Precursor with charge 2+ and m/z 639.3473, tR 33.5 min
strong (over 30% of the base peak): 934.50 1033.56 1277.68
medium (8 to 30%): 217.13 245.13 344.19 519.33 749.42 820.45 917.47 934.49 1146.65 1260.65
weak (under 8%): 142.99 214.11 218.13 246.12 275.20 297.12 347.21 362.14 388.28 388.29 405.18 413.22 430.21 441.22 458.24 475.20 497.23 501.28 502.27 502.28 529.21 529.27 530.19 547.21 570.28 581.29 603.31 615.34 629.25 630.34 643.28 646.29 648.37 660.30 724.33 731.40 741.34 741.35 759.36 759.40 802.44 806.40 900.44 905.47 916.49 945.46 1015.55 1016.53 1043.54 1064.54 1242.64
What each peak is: 388.29: y3+ +LKK, 519.33: y4+ +M, 648.37: y5+ +E, 749.42: y6+ +T, 820.45: y7+ +A, 934.50: y8+ +N, 1033.56: y9+ +V, 1146.65: y10+ +L, 245.13: b2+ +ML, 344.19: b3+ +V, 458.24: b4+ +N, 529.27: b5+ +A, 759.36: b7+ +TE, 731.40: y6-H2O+, 802.44: y7-H2O+, 916.49: y8-H2O+, 917.47: y8-NH3+, 1015.55: y9-H2O+, 1016.53: y9-NH3+, 741.35: b7-H2O+, 217.13: a2+, 501.28: a5+, 630.34: precursor-H2O++, 1277.68: precursor+, 362.14: internal-TEM, 502.27: internal-EMLK
Peptide call: MLVNATEMLKK
Estimated probability: 99%
PTMs: none | Monoisotopic mass: 1276.6883 Da | Intensity explained: 78% | Backbone bonds with an ion: 8 of 10 | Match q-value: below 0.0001 | Order not fixed by the main ion series: L9-K11

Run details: Enzyme used for proteolysis: trypsin.